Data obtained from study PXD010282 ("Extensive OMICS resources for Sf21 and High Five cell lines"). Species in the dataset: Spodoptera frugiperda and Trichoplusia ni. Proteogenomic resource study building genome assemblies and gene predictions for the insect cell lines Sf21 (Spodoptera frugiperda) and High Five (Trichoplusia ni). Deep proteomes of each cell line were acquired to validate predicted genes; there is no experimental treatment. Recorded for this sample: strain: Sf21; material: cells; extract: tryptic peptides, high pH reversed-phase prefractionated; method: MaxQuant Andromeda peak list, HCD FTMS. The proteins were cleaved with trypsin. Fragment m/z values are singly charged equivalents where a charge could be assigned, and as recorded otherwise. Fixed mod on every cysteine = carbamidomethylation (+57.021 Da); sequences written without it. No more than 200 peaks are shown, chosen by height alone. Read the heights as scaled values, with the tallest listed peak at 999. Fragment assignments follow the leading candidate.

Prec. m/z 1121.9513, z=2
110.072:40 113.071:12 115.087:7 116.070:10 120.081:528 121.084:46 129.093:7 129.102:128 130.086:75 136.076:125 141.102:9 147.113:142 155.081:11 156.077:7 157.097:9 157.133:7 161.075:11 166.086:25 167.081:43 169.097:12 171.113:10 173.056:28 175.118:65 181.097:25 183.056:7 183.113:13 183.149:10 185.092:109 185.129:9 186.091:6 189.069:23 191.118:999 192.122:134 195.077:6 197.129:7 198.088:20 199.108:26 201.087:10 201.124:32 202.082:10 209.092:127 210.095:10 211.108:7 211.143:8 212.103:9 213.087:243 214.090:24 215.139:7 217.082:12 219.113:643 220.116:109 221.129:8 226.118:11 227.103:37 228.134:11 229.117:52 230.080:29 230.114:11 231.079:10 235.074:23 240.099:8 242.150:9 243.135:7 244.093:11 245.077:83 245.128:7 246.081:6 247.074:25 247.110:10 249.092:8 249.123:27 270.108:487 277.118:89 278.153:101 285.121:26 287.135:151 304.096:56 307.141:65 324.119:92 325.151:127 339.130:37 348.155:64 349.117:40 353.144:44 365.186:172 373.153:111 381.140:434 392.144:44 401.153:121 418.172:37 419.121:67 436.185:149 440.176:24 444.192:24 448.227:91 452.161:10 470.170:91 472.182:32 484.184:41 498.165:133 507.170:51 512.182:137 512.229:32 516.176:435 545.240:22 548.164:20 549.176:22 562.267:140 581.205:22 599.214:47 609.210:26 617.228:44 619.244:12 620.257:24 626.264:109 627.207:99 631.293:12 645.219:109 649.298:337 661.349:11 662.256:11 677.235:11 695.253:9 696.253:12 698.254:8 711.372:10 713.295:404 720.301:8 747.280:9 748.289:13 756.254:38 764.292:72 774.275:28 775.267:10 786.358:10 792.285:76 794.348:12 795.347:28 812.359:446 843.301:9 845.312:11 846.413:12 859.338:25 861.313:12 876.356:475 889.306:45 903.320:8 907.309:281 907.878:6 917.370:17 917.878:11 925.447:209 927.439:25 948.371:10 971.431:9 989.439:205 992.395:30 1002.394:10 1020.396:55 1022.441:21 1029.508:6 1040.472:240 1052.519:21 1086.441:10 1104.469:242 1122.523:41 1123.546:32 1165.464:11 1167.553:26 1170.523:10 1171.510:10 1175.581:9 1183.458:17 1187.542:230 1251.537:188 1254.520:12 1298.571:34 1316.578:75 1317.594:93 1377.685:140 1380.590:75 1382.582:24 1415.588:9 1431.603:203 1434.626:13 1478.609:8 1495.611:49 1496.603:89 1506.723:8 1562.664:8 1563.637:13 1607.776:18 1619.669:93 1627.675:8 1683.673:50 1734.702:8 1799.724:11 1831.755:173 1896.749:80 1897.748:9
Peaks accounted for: 147.113 = y1+ +K, 278.153 = y2+ +M, 365.186 = y3+ +S, 626.264 = y5+ +NM[+15.9949], 713.295 = y6+ +S, 876.356 = y7+ +Y, 989.439 = y8+ +I, 1104.469 = y9+ +D, 1251.537 = y10+ +F, 1380.590 = y11+ +E, 1495.611 = y12+ +D, 1683.673 = y14+ +GM, 948.371 = y16++ +PD, 1086.441 = y18++ +FE, 219.113 = b2+ +AF, 348.155 = b3+ +E, 129.102 = y1-H2O+, 130.086 = y1-NH3+, 562.267 = y5-CH4SO+, 649.298 = y6-CH4SO+, 812.359 = y7-CH4SO+, 859.338 = y7-NH3+, 925.447 = y8-CH4SO+, 971.431 = y8-H2O+, 1040.472 = y9-CH4SO+, 1187.542 = y10-CH4SO+, 1316.578 = y11-CH4SO+, 1431.603 = y12-CH4SO+, 1619.669 = y14-CH4SO+, 1734.702 = y15-CH4SO+, 1831.755 = y16-CH4SO+, 845.312 = b8-H2O+, 191.118 = a2+, 270.108 = internal PDG, 304.096 = internal DGM, 349.117 = internal SNM[+15.9949], 392.144 = internal DEF, 419.121 = internal DGMD, 507.170 = internal DEFD, 512.182 = internal YSNM[+15.9949], 516.176 = internal PDGMD, 645.219 = internal PDGMDE, 120.081 = imm. F, 136.076 = imm. Y, 121.084 = imm. F M+1, 192.122 = a2+ M+1, 220.116 = b2+ M+1, 1496.603 = y12+ M+1
Putative peptide: AFEPDGMDEFDIYSNM[+15.9949]SMK
Probability correct: 99%
PTMs: oxidation on M16 | Mass error: -1.1 ppm | Share of listed intensity explained: 62% | Bonds covered: 15 of 18 | Neutral mass: 2241.888 Da | Order taken from the database: P4-D5, G6-M7, N15-M16